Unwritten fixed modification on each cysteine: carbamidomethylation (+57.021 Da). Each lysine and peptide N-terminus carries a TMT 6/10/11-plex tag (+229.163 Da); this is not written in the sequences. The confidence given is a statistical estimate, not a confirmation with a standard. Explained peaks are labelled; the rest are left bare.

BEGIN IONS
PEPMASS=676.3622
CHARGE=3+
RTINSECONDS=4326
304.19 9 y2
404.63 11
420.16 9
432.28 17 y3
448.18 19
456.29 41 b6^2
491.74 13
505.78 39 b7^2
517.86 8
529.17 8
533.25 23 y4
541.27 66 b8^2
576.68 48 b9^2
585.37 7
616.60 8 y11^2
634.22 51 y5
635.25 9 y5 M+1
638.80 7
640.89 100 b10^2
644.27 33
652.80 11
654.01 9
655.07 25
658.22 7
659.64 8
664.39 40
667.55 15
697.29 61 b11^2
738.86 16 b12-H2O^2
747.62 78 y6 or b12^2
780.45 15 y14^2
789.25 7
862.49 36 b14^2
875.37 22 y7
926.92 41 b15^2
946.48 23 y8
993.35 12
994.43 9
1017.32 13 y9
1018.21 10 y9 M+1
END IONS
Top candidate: THQVTDVAAQLTTQER - 0.99
Modifications: only the fixed ones
Molecular formula: C82[13C]4H144N25[15N]O30
Calculated mass: 2026.0646 Da
Precursor error: +0.1 ppm
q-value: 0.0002
Protein: Uncharacterized protein (PAPYR_5087, A0ABQ8UKT0)
Organism: Paratrimastix pyriformis
Measured neutral mass: 2026.065 Da
Residues the ladder does not order: T1-H2, Q3-T5

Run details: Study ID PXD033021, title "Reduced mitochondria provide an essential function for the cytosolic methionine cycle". Sample species: Paratrimastix pyriformis. Recorded for this sample: material: cells; tmt channels: differential centrifugation subcellular fractions (LOPIT). The digestion used trypsin. Instrument and fragmentation method: Orbitrap Fusion, CID. Fragment tolerance: 0.5 m/z.